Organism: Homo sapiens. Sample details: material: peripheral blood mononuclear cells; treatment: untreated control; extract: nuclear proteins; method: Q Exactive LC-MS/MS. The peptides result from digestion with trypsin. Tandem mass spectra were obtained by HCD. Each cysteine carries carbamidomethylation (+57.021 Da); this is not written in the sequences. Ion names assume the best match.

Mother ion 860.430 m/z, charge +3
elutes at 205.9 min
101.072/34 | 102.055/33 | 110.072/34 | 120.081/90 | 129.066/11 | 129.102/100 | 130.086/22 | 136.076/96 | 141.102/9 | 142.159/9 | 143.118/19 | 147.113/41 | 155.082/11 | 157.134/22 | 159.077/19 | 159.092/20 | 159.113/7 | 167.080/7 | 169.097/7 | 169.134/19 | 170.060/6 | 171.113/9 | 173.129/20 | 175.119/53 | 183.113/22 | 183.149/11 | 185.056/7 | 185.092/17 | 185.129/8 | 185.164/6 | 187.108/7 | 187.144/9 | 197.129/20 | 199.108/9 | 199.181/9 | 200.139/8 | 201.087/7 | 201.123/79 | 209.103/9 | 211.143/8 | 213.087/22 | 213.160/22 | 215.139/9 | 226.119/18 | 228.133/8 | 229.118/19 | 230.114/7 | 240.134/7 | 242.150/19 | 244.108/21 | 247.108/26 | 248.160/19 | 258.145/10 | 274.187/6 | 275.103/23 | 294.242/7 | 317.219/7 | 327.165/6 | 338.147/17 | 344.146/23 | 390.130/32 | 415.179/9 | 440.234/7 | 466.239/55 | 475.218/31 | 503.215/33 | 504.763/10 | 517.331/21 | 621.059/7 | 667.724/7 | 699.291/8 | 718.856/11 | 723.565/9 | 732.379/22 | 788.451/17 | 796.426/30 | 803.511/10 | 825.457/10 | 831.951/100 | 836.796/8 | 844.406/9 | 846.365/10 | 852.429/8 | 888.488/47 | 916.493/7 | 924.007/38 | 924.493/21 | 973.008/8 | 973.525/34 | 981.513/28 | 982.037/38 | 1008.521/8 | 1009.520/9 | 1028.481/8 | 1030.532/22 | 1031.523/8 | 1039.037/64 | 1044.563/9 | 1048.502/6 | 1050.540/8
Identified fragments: y1 at 175.119, y3 at 466.239, y7 at 852.429, y8 at 1008.521, y8 2+ at 504.763, y12 2+ at 732.379, y13 2+ at 796.426, y14 2+ at 831.951, y15 2+ at 888.488, y16 2+ at 924.007, y17 2+ at 981.513, y18 2+ at 1039.037, b2 at 275.103, b3 at 390.130, b4 at 503.215, y17-NH3 2+ at 973.008, y18-NH3 2+ at 1030.532, b19-H2O 2+ at 1048.502, a2 at 247.108, a4 at 475.218, DID internal at 344.146, IDDA internal at 415.179, imm Q at 101.072, imm Y at 136.076, y8 isotope at 1009.520
Rank 1: (pyro)-QYDIDDAIAKNLIDRSALDQYR [confident, 99%]
PTMs: cyclisation to pyroglutamate on the N-terminus | Formula: C112H175N31O39 | Bonds covered: 13 of 21 | From protein: Plectin (PLEC, Q15149) | Observed mass: 2578.268 Da | Order taken from the database: Q1-Y2, N11-D14, S16-D19, Q20-Y21